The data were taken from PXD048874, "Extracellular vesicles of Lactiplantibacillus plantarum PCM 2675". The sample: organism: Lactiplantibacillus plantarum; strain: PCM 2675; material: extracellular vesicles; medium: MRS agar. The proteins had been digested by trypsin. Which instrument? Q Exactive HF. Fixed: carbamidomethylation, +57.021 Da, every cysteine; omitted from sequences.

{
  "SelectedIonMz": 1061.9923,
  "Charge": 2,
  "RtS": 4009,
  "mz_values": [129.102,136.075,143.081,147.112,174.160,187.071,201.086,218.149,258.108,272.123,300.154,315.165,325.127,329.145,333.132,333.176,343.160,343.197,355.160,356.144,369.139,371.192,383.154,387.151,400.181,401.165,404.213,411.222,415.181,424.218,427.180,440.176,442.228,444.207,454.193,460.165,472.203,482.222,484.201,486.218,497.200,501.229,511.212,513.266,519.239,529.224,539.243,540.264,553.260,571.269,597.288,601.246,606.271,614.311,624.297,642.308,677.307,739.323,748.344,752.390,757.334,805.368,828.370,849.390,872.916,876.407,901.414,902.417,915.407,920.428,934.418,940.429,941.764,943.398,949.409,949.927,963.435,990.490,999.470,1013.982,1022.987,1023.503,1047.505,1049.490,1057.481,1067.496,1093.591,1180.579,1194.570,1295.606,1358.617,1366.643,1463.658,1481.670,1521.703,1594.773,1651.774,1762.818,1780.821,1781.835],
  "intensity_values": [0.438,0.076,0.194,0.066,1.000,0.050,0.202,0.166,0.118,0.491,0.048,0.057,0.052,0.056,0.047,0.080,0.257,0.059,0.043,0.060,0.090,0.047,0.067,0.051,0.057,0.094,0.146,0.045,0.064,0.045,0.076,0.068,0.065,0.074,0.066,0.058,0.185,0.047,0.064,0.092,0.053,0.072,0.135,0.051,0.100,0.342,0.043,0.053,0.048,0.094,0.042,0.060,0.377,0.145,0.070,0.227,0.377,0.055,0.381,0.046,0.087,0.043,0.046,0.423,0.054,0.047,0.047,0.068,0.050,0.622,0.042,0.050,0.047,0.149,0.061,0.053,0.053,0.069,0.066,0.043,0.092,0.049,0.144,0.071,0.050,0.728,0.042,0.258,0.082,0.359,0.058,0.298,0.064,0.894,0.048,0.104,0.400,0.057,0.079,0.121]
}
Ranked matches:
* AAEAEGIDADIFATAASDADAK | 99%
Molecular formula: C89H139N23O37 | Mass error: -0.1 ppm | Matched intensity: 71% | Bond coverage: 20 of 21 | Protein match: PTS sugar transporter subunit IIB (C6Y08_06000, A0A241RSA5) | Location: 26-47 | Precursor neutral mass: 2121.970 Da
Peak identities: y15 (1481.670) | y11 (1067.496) | y10 (920.428) | b3 (272.123) | y1-H2O (129.102) | y9 (849.390) | y17 (1651.774) | y8 (748.344) | y6 (606.271) | y7 (677.307) | y13 (1295.606) | b6 (529.224) | y14 (1366.643) | y12 (1180.579) | b4 (343.160) | b7 (642.308) | internal AE (201.086) | b2 (143.081) | b5 (472.203) | y2 (218.149) | b10 (943.398) | y4 (404.213) | a7 (614.311) | b6-H2O (511.212) | y18 isotope (1781.835) | internal AEG (258.108) | y5 (519.239) | internal AEAE (401.165) | b8 (757.334) | y3 (333.176) | y18 (1780.821) | a5 (444.207) | y5-H2O (501.229) | y11-H2O (1049.490) | b7-H2O (624.297) | y10-H2O (902.417) | y1 (147.112) | b5-H2O (454.193) | internal EGID (415.181) | y15-H2O (1463.658) | y3-H2O (315.165) | y18-H2O (1762.818) | b8-H2O (739.323) | internal EAEG (387.151) | internal EG (187.071) | a10 (915.407) | internal EGI (300.154) | internal AEGI (371.192) | b9 (828.370)